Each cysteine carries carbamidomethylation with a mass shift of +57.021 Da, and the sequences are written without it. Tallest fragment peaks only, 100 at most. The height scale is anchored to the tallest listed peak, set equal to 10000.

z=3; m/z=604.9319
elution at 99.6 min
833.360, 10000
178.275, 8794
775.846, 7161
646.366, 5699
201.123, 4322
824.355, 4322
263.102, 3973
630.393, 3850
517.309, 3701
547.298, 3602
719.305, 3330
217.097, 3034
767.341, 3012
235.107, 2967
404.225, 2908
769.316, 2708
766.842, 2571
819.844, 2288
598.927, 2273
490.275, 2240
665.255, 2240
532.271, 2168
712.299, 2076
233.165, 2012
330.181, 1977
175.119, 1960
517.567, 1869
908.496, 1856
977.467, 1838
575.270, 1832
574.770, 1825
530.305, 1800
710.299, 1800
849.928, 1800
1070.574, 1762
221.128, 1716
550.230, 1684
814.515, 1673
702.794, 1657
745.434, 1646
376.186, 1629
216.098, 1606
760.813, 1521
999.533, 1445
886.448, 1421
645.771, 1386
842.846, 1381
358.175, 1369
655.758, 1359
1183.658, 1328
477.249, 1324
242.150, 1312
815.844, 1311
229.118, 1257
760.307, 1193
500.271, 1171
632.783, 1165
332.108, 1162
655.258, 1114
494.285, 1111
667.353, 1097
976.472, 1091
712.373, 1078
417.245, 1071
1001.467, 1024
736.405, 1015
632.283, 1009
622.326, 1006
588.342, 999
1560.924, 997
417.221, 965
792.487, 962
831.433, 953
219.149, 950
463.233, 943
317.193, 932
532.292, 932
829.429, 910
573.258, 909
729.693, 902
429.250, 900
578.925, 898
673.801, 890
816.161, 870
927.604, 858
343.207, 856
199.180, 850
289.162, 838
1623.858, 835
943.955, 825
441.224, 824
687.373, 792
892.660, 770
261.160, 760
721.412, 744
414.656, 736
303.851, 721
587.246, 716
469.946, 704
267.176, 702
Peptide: FDLFFVILDDCNEK, carrying a calcium ion in place of two protons (+37.947 Da) at an undetermined site (prob. 40%)
Observed mass: 1811.774 Da
Peak assignments: 235.107 = a2, 263.102 = b2, 358.175 = b3-18, 376.186 = b3, 517.567 = y12(3+), 550.230 = y4, 598.927 = precursor-18(3+), 645.771 = y10(2+), 665.255 = y5, 710.299 = y11-18(2+), 719.305 = y11(2+), 766.842 = y12-18(2+), 767.341 = y12-18(2+) iso1, 775.846 = y12(2+), 824.355 = y13-18(2+), 833.360 = y13(2+)

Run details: The sample was taken from Saccharomyces cerevisiae. Experimental condition: run type: fraction series; material: purified MCM2-7 double hexamer-Sld3/Sld7 protein complex; treatment: BS3 crosslinking; dose: 5 mM BS3; extract: tryptic peptides, size exclusion enriched crosslinked peptides; fraction: SEC fraction 8. Cleaved with trypsin. Acquired on Orbitrap Fusion Lumos.